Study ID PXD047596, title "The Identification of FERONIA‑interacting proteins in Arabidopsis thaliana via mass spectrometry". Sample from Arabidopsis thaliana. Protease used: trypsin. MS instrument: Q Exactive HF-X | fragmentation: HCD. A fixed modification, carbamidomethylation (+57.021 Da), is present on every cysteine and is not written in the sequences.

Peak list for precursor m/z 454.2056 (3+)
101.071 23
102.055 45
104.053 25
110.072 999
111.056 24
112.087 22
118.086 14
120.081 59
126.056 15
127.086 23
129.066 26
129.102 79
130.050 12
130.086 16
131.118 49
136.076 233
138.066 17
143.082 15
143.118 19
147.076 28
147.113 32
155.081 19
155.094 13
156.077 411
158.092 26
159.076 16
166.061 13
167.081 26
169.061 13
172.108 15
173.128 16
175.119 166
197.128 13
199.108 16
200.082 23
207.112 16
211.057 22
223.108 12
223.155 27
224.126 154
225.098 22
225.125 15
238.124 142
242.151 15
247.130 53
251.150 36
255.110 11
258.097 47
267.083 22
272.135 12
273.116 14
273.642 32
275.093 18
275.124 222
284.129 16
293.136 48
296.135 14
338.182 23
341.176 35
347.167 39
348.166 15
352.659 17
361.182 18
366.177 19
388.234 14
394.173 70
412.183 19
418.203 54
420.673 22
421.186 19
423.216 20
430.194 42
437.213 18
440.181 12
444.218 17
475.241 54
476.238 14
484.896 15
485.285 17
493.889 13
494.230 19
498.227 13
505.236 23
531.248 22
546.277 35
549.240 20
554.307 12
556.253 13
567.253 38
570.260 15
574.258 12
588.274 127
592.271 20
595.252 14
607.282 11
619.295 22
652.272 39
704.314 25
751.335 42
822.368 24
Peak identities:
175.12 → y1
361.18 → y3
595.25 → y5
652.27 → y6
251.15 → b2
338.18 → b3
475.24 → b4
238.12 → b4²⁺
546.28 → b5
273.64 → b5²⁺
158.09 → y1-NH3
272.14 → y2-H2O
444.22 → y4-CH4SO
531.25 → y5-CH4SO
588.27 → y6-CH4SO
751.34 → y7-CH4SO
822.37 → y8-CH4SO
223.16 → a2
225.10 → internal SH
296.14 → internal SHA
104.05 → immonium M
110.07 → immonium H
112.09 → immonium R-NH3
136.08 → immonium Y
Candidate sequences:
#1 HLSHAYGSM(+15.99)ADR, firm, 98%
Modified residues: oxidation on M9; Molecular formula: C56H85N19O19S; Calculated mass: 1359.5990 Da; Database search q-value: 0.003; Observed mass: 1359.595 Da; Residues whose order the peaks leave open: H1-L2, S8-M9, A10-D11